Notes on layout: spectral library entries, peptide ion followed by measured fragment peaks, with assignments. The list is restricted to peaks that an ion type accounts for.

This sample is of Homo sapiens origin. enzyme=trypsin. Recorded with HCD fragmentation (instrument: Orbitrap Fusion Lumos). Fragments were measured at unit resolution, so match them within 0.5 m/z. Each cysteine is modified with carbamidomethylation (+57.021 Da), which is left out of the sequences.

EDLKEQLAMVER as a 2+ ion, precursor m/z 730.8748
175.1 18 y1
227.0 6 b2-H2O
245.0 20 b2
304.1 8 y2
358.1 5 b3
403.2 9 y3
468.2 4 b4-H2O
534.2 14 y4
552.2 21 y9++
579.3 5 b10++
597.2 13 b5-H2O
605.2 34 y5
606.2 7 y5 13C
609.0 28 y10++
615.3 10 b5
666.4 6 y11++
718.3 30 y6
719.2 9 y6 13C
722.0 41 prec-H2O++
743.3 5 b6
829.4 8 y7-NH3
846.4 48 y7
847.4 17 y7 13C
957.4 9 y8-H2O
975.4 100 y8
976.4 40 y8 13C
1103.5 21 y9
1104.5 9 y9 13C
Confidence in the match: 99%

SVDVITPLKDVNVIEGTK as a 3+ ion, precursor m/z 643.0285
159.1 97 a2
187.2 98 b2
302.2 36 b3
305.2 14 y3
401.2 15 b4
430.2 100 y8++
547.3 14 y5
656.9 36 y12++
707.4 25 y13++
764.1 14 y14++
871.1 85 y16++
974.5 18 y9
1102.5 15 y10
1312.6 25 y12
1313.6 21 y12 13C
Confidence in the match: 99%